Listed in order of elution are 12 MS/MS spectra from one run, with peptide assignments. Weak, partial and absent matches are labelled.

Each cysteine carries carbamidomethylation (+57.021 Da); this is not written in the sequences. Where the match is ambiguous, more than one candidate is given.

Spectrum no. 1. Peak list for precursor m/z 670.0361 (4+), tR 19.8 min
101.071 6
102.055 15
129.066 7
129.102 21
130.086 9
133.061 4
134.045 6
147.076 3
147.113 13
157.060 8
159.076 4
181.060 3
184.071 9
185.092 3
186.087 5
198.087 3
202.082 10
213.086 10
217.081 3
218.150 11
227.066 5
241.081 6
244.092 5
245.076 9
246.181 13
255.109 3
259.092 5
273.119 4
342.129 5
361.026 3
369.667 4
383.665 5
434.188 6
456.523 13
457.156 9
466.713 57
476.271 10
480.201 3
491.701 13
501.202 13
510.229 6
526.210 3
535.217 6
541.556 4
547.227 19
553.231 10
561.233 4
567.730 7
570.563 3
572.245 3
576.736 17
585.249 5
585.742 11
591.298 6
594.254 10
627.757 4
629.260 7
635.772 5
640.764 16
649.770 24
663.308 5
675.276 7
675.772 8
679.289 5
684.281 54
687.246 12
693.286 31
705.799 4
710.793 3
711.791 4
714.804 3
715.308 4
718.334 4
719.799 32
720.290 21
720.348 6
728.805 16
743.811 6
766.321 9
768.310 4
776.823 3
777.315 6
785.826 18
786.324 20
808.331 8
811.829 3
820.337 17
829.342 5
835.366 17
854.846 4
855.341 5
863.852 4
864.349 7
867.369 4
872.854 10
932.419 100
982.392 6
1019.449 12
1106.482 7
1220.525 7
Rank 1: NDRDQHTDSTQSANSSPDEDTEVK isolated at M+1
Confidence: strong
Also possible: nothing close
Peak identities:
- Q immonium, 101.071
- E immonium, 102.055
- y1-H2O, 129.102
- y1-NH3, 130.086
- y1, 147.113
- int SA, 159.076
- int SP, 185.092
- int AN, 186.087
- a2, 202.082
- int PD, 213.086
- int TD, 217.081
- int DE-H2O, 227.066
- int DQ, 244.092
- int DE, 245.076
- y2, 246.181
- int SAN-H2O, 255.109
- int SAN, 273.119
- int PDE, 342.129
- b6 2+, 383.665
- b7 2+, 434.188
- int PDED, 457.156
- y8 2+, 466.713
- y4, 476.271
- b8 2+, 491.701
- b4, 501.202
- y9 2+, 510.229
- b9-H2O 2+, 526.210
- b9 2+, 535.217
- b15 3+, 553.231
- b10-H2O 2+, 576.736
- b10 2+, 585.742
- y5, 591.298
- b5, 629.260
- b11-H2O 2+, 640.764
- b11 2+, 649.770
- b12-H2O 2+, 684.281
- int PDEDTE, 687.246
- b12 2+, 693.286
- b13-H2O 2+, 719.799
- b13-NH3 2+, 720.290
- b13 2+, 728.805
- b6, 766.321
- b14-H2O 2+, 776.823
- b14-NH3 2+, 777.315
- b14 2+, 785.826
- b14 2+ M+1, 786.324
- b15-H2O 2+, 820.337
- b15 2+, 829.342
- y7, 835.366
- b16-H2O 2+, 863.852
- b16-NH3 2+, 864.349
- b7, 867.369
- b16 2+, 872.854
- y8, 932.419
- b8, 982.392
- y9, 1019.449
- y10, 1106.482
- y11, 1220.525

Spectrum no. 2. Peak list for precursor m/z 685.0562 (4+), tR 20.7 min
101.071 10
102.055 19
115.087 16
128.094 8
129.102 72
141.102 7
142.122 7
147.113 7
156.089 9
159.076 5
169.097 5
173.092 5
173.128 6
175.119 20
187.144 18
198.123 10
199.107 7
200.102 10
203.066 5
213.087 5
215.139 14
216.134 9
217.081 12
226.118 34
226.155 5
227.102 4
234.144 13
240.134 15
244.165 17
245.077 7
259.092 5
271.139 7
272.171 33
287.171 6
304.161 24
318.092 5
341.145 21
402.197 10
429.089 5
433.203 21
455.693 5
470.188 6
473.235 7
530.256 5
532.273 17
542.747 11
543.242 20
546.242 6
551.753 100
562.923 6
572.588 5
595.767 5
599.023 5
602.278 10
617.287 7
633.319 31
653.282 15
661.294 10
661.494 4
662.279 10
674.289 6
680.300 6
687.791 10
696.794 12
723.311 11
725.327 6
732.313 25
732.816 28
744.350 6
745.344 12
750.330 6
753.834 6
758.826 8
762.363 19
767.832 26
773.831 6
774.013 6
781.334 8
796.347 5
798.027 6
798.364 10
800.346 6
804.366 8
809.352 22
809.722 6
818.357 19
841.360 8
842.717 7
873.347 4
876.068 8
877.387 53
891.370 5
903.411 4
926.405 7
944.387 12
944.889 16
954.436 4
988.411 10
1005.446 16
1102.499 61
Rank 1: KSADAGSQKDSDDSAATPQDETVEER
Confidence: very strong
Also possible: nothing close
Peak identities:
- Q immonium, 101.071
- E immonium, 102.055
- int SA, 159.076
- int AT, 173.092
- y1, 175.119
- b2-H2O, 198.123
- b2-NH3, 199.107
- int DS, 203.066
- b2, 216.134
- int DE-CO, 217.081
- int PQ, 226.118
- int DE, 245.077
- int EE, 259.092
- b3, 287.171
- y2, 304.161
- int DSD, 318.092
- int PQD, 341.145
- b4, 402.197
- y3, 433.203
- int PQDE, 470.188
- b5, 473.235
- b6, 530.256
- y4, 532.273
- y9-H2O 2+, 542.747
- y9-NH3 2+, 543.242
- y9 2+, 551.753
- b12 2+, 595.767
- y10 2+, 602.278
- b7, 617.287
- y5, 633.319
- b13 2+, 653.282
- b14-H2O 2+, 687.791
- b14 2+, 696.794
- b15-H2O 2+, 723.311
- b15 2+, 732.313
- b15 2+ M+1, 732.816
- y6-H2O, 744.350
- b8, 745.344
- b16-H2O 2+, 758.826
- y6, 762.363
- b16 2+, 767.832
- b17-H2O 2+, 809.352
- b17 2+, 818.357
- y24 3+, 841.360
- y7, 877.387
- y8, 1005.446
- y9, 1102.499

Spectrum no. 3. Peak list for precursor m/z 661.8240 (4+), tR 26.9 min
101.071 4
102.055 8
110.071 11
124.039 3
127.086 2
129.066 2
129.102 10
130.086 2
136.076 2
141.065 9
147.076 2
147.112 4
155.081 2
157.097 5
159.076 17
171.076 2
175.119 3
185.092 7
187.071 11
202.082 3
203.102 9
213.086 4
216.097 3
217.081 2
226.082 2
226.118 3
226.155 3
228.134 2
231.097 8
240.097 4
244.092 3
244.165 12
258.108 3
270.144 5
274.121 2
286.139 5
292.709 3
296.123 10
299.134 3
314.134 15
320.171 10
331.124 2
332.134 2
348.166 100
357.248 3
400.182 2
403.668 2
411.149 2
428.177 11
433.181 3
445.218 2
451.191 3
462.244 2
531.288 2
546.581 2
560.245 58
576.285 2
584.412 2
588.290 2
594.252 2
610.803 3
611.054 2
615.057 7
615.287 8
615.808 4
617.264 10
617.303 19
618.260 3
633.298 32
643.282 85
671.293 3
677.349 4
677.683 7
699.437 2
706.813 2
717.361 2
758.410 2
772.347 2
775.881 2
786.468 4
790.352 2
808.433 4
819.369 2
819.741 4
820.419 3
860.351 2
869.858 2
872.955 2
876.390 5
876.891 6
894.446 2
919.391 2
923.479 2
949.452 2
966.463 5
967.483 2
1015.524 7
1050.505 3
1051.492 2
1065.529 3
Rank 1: GEPSNEPSTETNKTQEQSDVKLPK isolated at M+1
Confidence: strong
Also possible: nothing close
Peak identities:
- Q immonium, 101.071
- E immonium, 102.055
- y1-H2O, 129.102
- y1-NH3, 130.086
- y1, 147.112
- a2, 159.076
- b2, 187.071
- y2-H2O, 226.155
- y2, 244.165
- y5 2+, 292.709
- y3, 357.248
- y5, 584.412
- y22 4+, 615.057
- y18 3+, 677.349
- y18 3+ M+1, 677.683
- y6, 699.437
- y7, 786.468
- y14 2+, 808.433
- y22 3+, 819.741
- y15 2+, 872.955
- y16 2+, 923.479
- y18 2+, 1015.524

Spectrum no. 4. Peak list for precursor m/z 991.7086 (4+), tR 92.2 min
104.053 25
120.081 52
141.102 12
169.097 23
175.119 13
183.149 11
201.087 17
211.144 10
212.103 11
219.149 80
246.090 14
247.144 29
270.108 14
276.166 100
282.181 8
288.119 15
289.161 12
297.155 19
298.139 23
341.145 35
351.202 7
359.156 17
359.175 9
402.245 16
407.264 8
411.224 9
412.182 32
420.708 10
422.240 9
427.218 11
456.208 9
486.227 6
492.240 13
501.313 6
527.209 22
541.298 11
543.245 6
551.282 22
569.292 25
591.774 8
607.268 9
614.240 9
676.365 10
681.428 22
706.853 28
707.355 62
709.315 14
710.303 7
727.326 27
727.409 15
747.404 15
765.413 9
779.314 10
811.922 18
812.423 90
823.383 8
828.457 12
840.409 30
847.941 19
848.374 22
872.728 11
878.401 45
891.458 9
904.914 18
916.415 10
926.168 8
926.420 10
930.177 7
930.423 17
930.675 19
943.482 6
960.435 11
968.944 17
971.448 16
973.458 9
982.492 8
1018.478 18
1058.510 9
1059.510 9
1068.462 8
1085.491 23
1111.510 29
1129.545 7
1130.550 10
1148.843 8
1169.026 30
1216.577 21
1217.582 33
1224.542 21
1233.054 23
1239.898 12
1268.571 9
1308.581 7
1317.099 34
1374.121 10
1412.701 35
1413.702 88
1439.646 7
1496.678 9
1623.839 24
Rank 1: FVPAENDSILMNPAQDGEVQLSQNDDKTKGDDTDTR
Confidence: very strong
Also possible: nothing close
Peak identities:
- M immonium, 104.053
- F immonium, 120.081
- y1, 175.119
- a2, 219.149
- b2, 247.144
- y2, 276.166
- int PAQ, 297.155
- int PAE, 298.139
- int DDK, 359.156
- int LMN, 359.175
- int PAEN, 412.182
- y12 3+, 456.208
- y4, 492.240
- int PAEND, 527.209
- y5, 607.268
- int PAENDS, 614.240
- y7, 779.314
- y15 2+, 848.374
- y24 3+, 878.401
- y16 2+, 904.914
- y25 3+, 916.415
- y34 4+, 930.177
- y34 4+ M+1, 930.423
- y34 4+ M+2, 930.675
- y17-NH3 2+, 960.435
- y17 2+, 968.944
- b9, 973.458
- y18 2+, 1018.478
- y20 2+, 1111.510
- y21 2+, 1169.026
- b11, 1217.582
- y22-NH3 2+, 1224.542
- y22 2+, 1233.054
- y34 3+, 1239.898
- y23 2+, 1268.571
- y24-NH3 2+, 1308.581
- y24 2+, 1317.099
- y25 2+, 1374.121
- y26 2+, 1439.646

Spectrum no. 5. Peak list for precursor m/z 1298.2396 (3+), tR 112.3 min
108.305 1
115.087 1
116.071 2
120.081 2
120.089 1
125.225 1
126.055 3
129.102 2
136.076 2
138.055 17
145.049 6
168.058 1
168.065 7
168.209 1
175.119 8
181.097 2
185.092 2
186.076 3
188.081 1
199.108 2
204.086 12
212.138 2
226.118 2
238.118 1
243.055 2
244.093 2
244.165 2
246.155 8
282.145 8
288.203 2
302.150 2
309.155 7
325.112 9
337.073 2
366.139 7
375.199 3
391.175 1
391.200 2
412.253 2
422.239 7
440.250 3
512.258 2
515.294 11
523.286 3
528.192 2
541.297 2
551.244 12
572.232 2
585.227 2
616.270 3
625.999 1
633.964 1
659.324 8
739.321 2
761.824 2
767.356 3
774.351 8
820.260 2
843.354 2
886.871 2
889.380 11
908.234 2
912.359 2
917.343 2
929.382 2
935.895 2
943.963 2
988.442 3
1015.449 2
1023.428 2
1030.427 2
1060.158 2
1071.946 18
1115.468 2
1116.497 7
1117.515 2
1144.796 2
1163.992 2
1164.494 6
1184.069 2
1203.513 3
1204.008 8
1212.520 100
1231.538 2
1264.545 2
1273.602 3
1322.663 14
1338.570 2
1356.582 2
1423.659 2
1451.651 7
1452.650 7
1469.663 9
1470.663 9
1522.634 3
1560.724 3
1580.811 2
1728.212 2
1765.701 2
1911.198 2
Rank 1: AGPTLTDENGDDLGLPPSPGDTSYYQDQVDDFHEAR
Confidence: very strong
Also possible: nothing close
Peak identities:
- F immonium, 120.081
- Y immonium, 136.076
- y1, 175.119
- int PT-H2O, 181.097
- int PS, 185.092
- int PT, 199.108
- b3, 226.118
- int EN, 244.093
- y2, 246.155
- int PPS, 282.145
- b4-H2O, 309.155
- y3, 375.199
- a5, 412.253
- b5-H2O, 422.239
- b5, 440.250
- y4, 512.258
- b6-H2O, 523.286
- b6, 541.297
- int PPSPGD, 551.244
- y10 2+, 616.270
- y5, 659.324
- y12 2+, 761.824
- b8-H2O, 767.356
- y6, 774.351
- y13 2+, 843.354
- y14 2+, 886.871
- y7, 889.380
- y8, 988.442
- y17 2+, 1023.428
- y18 2+, 1071.946
- y19 2+, 1115.468
- y9, 1116.497
- y20 2+, 1163.992
- y20 2+ M+1, 1164.494
- y21-H2O 2+, 1203.513
- y21-NH3 2+, 1204.008
- y21 2+, 1212.520
- y10, 1231.538
- b14-H2O, 1338.570
- b14, 1356.582
- b15-H2O, 1451.651
- b15-NH3, 1452.650
- b15, 1469.663
- b15 M+1, 1470.663
- y12, 1522.634

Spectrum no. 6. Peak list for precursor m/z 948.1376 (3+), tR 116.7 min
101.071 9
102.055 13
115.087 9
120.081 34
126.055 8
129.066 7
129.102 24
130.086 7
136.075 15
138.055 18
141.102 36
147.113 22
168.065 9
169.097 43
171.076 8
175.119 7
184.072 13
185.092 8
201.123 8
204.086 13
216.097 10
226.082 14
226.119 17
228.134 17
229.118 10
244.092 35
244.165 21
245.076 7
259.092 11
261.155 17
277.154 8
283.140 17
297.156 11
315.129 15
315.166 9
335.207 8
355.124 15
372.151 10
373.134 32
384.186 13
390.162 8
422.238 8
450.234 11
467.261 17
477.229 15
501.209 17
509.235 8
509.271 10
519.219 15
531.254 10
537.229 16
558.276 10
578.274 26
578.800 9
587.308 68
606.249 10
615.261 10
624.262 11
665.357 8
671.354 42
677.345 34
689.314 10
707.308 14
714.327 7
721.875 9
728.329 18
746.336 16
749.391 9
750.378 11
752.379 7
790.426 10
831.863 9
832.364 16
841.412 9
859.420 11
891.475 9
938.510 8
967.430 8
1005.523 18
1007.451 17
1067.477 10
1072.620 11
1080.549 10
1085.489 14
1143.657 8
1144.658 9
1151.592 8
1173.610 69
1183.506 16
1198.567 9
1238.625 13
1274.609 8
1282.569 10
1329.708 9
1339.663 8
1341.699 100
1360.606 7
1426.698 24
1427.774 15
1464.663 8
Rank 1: SSSAGFSFGTGVINSTPAPANTIVTSENK isolated at M+1
Confidence: strong
Also possible: nothing close
Peak identities:
- E immonium, 102.055
- F immonium, 120.081
- y1-H2O, 129.102
- y1-NH3, 130.086
- int PA-CO, 141.102
- y1, 147.113
- int PA, 169.097
- int VT, 201.123
- int NT, 216.097
- int IN, 228.134
- b3-H2O, 244.092
- y2, 261.155
- int PAN, 283.140
- int INS-H2O, 297.156
- b4-H2O, 315.129
- int INS, 315.166
- b5-H2O, 372.151
- int PANT, 384.186
- b5, 390.162
- y4, 477.229
- a6, 509.235
- b6-H2O, 519.219
- b6, 537.229
- y5, 578.274
- y11-NH3 2+, 578.800
- y11 2+, 587.308
- b7-H2O, 606.249
- b7, 624.262
- y13 2+, 671.354
- y6, 677.345
- y14 2+, 721.875
- y7, 790.426
- y8, 891.475
- y9, 1005.523
- b12-H2O, 1067.477
- b12, 1085.489
- y11, 1173.610
- b13, 1198.567
- y13, 1341.699
Likely also present: AGEDLEVSEGLMCFDPK (2+), giving b2 129.066, y2 244.165, b4 373.134, b6 615.261, b7 714.327, y8 967.430, y10 1183.506

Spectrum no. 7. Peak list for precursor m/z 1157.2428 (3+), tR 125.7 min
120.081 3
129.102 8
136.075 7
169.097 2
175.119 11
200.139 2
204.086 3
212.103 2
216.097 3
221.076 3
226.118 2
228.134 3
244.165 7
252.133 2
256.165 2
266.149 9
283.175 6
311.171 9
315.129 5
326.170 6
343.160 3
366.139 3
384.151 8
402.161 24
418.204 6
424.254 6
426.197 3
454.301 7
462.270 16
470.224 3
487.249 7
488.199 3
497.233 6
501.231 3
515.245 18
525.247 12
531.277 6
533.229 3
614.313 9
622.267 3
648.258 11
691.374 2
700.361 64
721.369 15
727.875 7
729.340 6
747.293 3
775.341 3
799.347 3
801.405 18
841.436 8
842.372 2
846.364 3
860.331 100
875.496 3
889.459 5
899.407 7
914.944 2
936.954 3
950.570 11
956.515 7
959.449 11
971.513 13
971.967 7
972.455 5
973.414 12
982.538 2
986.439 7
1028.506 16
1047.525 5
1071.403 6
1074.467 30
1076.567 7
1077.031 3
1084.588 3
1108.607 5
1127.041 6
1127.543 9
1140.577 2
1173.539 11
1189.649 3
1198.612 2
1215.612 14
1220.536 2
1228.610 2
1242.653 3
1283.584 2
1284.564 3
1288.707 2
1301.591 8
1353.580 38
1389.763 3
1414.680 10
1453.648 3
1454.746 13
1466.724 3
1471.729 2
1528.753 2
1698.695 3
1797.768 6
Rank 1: KIN(+0.98)SSPNVNTTASGVEDLNIIQVTIPDDDNER
Confidence: strong
Also possible: nothing close
Peak identities:
- y1, 175.119
- int ASG, 216.097
- int PNV, 311.171
- int IPD, 326.170
- int DLN, 343.160
- y3, 418.204
- int LNII, 454.301
- b5, 531.277
- y4, 533.229
- y5, 648.258
- b8, 841.436
- y7, 860.331
- b18 2+, 914.944
- b19 2+, 971.967
- y8, 973.414
- b20 2+, 1028.506
- y9, 1074.467
- b22-NH3 2+, 1140.577
- y10, 1173.539
- b23 2+, 1198.612
- b12, 1228.610
- y11-H2O, 1283.584
- y11-NH3, 1284.564
- y11, 1301.591
- y12, 1414.680
- b15, 1471.729

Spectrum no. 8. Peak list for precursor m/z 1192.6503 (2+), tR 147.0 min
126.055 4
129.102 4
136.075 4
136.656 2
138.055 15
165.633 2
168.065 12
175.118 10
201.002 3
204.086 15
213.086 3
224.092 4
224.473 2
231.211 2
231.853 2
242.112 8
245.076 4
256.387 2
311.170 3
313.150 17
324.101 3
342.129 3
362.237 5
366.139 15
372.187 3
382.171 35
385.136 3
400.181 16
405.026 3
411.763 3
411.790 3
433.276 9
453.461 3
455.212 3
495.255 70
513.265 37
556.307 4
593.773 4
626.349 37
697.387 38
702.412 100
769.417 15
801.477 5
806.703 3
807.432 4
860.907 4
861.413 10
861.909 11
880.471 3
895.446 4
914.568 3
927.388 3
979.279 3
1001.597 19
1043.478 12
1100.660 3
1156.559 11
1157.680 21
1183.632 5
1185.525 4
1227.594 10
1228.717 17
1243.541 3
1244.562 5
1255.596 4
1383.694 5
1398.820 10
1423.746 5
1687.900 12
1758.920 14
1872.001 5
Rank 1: (+42.01)-AQASLLACEGLAGVSLVPTAASKK
Confidence: very strong
Also possible: nothing close
Peak identities:
- y1-H2O, 129.102
- b2, 242.112
- b3, 313.150
- y3, 362.237
- a4, 372.187
- b4-H2O, 382.171
- b4, 400.181
- y4, 433.276
- b5-H2O, 495.255
- b5, 513.265
- int PTAASK, 556.307
- b6, 626.349
- b7, 697.387
- y7, 702.412
- y8, 801.477
- y9, 914.568
- y10, 1001.597
- b10, 1043.478
- y11, 1100.660
- b11, 1156.559
- y12, 1157.680
- precursor-H2O 2+, 1183.632
- b12, 1227.594
- y13, 1228.717
- b14, 1383.694
- y15, 1398.820
- y17, 1687.900
- y18, 1758.920
- y19, 1872.001

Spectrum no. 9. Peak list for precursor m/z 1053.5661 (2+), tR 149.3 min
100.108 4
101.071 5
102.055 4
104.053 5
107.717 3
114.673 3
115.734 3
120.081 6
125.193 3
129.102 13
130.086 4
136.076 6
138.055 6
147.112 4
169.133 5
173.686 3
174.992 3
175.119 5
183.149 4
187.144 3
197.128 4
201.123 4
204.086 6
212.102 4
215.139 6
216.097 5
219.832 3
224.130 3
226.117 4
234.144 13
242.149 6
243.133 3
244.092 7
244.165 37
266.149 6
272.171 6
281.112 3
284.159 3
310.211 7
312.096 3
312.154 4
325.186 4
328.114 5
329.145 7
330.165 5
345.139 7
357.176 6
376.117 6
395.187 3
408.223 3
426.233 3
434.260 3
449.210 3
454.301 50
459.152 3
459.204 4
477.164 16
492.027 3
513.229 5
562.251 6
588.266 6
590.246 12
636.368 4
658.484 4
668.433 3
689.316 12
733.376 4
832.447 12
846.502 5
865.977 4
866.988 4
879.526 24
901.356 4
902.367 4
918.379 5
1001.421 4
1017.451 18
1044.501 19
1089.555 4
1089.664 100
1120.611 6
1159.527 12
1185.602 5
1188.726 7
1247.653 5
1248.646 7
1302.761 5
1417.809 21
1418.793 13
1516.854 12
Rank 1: MEDTLVN(+0.98)NVPLPNTLPLPK
Confidence: strong
Also possible: MEDTLVNN(+0.98)VPLPNTLPLPK - very weak
The site of the modification is ambiguous.
Peak identities for the leading candidate:
- E immonium, 102.055
- M immonium, 104.053
- y1-H2O, 129.102
- y1-NH3, 130.086
- y1, 147.112
- int VP-CO, 169.133
- int TL-CO, 187.144
- int VP, 197.128
- int PN, 212.102
- int TL, 215.139
- int NT, 216.097
- y2, 244.165
- int VPL, 310.211
- int DTL-H2O, 312.154
- int LPN, 325.186
- int VN(+0.98)N, 329.145
- int DTL, 330.165
- b3, 376.117
- int LPNT, 426.233
- y4, 454.301
- b4-H2O, 459.152
- int EDTL, 459.204
- b4, 477.164
- a5, 562.251
- b5, 590.246
- int PLPNTL, 636.368
- y6, 668.433
- b6, 689.316
- y8, 879.526
- b8-NH3, 901.356
- b8-NH3 M+1, 902.367
- b8, 918.379
- b9, 1017.451
- y10, 1089.664
- y11, 1188.726
- y13, 1417.809

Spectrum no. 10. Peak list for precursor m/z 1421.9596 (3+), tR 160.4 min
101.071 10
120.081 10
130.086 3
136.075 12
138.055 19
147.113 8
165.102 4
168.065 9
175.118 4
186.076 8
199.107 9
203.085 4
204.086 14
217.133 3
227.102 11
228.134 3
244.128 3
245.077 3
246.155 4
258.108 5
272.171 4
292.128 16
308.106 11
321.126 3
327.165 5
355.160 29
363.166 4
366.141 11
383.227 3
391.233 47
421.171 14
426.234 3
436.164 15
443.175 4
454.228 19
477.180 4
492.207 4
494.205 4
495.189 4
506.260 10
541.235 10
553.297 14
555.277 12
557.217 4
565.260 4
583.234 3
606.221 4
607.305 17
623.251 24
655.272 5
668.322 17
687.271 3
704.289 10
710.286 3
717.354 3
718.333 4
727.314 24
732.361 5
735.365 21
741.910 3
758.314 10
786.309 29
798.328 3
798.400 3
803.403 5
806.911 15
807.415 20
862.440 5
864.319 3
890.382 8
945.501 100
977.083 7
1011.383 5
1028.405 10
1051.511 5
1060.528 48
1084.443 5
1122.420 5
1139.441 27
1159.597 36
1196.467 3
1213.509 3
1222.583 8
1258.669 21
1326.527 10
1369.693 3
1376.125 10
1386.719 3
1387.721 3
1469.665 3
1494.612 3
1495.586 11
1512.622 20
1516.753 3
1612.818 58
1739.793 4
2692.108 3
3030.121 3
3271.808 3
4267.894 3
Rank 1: MAYQEYPNSQNWPEDTN(+0.98)FCFQPEQVVDPIQTDPFK
Confidence: weak
Also possible: MAYQEYPNSQNWPEDTNFCFQ(+0.98)PEQVVDPIQTDPFK - very weak; MAYQEYPNSQNWPEDTNFCFQPEQVVDPIQTDPFK isolated at M+1 - very weak
Peak identities for the leading candidate:
- Q immonium, 101.071
- F immonium, 120.081
- y1-NH3, 130.086
- Y immonium, 136.075
- y1, 147.113
- int PE-CO, 199.107
- b2, 203.085
- int PE, 227.102
- int QV, 228.134
- int ED, 245.077
- int QE, 258.108
- int YQ, 292.128
- int FC, 308.106
- int QPE, 355.160
- int AYQ, 363.166
- b3, 366.141
- y3, 391.233
- int YQE, 421.171
- int CFQ, 436.164
- int PEDT, 443.175
- int PEQV, 454.228
- b4-NH3, 477.180
- int AYQE, 492.207
- b4, 494.205
- y4, 506.260
- int PNSQN, 541.235
- int PEQVV, 553.297
- int PIQTD, 555.277
- int FCFQ, 583.234
- b5-NH3, 606.221
- y5, 607.305
- b5, 623.251
- int PEQVVD, 668.322
- y6-H2O, 717.354
- y6-NH3, 718.333
- int PNSQNW, 727.314
- y6, 735.365
- a6, 758.314
- b6, 786.309
- y14-NH3 2+, 798.400
- y14 2+, 806.911
- y14 2+ M+1, 807.415
- y15-NH3 2+, 862.440
- y8, 945.501
- y9, 1060.528
- b9, 1084.443
- y10, 1159.597
- y11, 1258.669
- b11, 1326.527
- y12-NH3, 1369.693
- y12, 1386.719
- y12 M+1, 1387.721
- y24 2+, 1469.665
- b12-H2O, 1494.612
- b12-NH3, 1495.586
- b12, 1512.622
- y14, 1612.818
- y29 2+, 1739.793

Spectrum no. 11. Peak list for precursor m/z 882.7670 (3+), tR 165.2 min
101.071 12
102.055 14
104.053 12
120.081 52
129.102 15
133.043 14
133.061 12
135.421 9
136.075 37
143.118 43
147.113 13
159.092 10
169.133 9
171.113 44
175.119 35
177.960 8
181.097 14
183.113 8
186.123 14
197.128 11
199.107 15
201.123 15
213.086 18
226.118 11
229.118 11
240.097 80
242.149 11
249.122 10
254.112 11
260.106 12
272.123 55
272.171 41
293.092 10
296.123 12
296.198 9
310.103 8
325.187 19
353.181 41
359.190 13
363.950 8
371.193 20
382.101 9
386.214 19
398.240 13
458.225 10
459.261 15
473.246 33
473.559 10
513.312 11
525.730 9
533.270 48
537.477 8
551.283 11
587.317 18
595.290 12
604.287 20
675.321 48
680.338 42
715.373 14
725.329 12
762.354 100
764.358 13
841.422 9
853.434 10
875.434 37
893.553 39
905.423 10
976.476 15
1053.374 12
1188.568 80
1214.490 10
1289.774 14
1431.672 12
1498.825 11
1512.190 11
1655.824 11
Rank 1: QQLPTFLQQMQNPDTLSAMSNPR isolated at M+1
Confidence: strong
Also possible: nothing close
Peak identities:
- a1, 101.071
- M immonium, 104.053
- F immonium, 120.081
- int PT-CO, 171.113
- y1, 175.119
- int PT-H2O, 181.097
- int LS-H2O, 183.113
- int PT, 199.107
- int LS, 201.123
- int PD, 213.086
- b2-NH3, 240.097
- int QL, 242.149
- int TF, 249.122
- int QM, 260.106
- y2, 272.171
- b3-NH3, 353.181
- y3, 386.214
- int LPTF, 459.261
- y4, 473.246
- b5-NH3, 551.283
- int PTFLQ, 587.317
- y5, 604.287
- y6, 675.321
- b6, 715.373
- y7, 762.354
- y8, 875.434
- y9, 976.476
- y11, 1188.568

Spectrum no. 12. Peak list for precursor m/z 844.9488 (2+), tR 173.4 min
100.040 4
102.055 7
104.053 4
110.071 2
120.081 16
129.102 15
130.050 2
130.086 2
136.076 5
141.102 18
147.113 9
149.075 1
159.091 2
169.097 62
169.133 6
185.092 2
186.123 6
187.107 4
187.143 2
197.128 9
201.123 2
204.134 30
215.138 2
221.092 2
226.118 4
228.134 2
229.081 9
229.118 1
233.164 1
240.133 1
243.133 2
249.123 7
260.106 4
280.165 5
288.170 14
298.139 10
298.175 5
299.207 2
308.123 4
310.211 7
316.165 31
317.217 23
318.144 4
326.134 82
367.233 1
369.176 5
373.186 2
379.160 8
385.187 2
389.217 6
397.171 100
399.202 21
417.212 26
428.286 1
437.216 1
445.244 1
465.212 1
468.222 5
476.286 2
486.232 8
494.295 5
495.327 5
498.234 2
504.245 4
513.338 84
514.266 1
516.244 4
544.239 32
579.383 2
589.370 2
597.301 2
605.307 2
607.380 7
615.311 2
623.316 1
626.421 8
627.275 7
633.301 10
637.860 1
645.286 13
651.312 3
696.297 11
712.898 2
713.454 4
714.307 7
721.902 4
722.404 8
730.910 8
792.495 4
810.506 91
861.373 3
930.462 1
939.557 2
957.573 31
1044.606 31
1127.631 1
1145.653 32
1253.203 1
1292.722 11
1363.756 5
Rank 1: (+42.01)-GEPAFTSFPSLPVLGK
Confidence: very strong
Also possible: nothing close
Peak identities:
- b1, 100.040
- E immonium, 102.055
- F immonium, 120.081
- y1-H2O, 129.102
- y1-NH3, 130.086
- int PA-CO, 141.102
- y1, 147.113
- int PA, 169.097
- int PV-CO, 169.133
- int PS, 185.092
- y2-H2O, 186.123
- y2-NH3, 187.107
- int PV, 197.128
- int SL, 201.123
- y2, 204.134
- b2, 229.081
- int FT, 249.123
- int PSL-H2O, 280.165
- a3, 298.139
- int PSL, 298.175
- y3-H2O, 299.207
- b3-H2O, 308.123
- int LPV, 310.211
- int PAF, 316.165
- y3, 317.217
- b3, 326.134
- int PVLG, 367.233
- a4, 369.176
- b4-H2O, 379.160
- b4, 397.171
- int PAFT, 417.212
- int FPSL, 445.244
- int PSLPV, 494.295
- int PAFTS, 504.245
- y5, 513.338
- a5, 516.244
- b5, 544.239
- int PSLPVL, 607.380
- y6, 626.421
- b6-H2O, 627.275
- y12-H2O 2+, 637.860
- b6, 645.286
- int PAFTSF, 651.312
- y7, 713.454
- b7-H2O, 714.307
- y14-H2O 2+, 721.902
- y14 2+, 730.910
- y8-H2O, 792.495
- y8, 810.506
- b8-H2O, 861.373
- y9-H2O, 939.557
- y9, 957.573
- y10, 1044.606
- y11, 1145.653
- y12, 1292.722
- y13, 1363.756

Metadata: Material from Homo sapiens was analysed. Conditions of this sample: method: strong cation exchange fractionation; extract: strong cation exchange peptide fraction; fraction: SCX fraction 3. For digestion, trypsin was used. Fragmentation mode: HCD.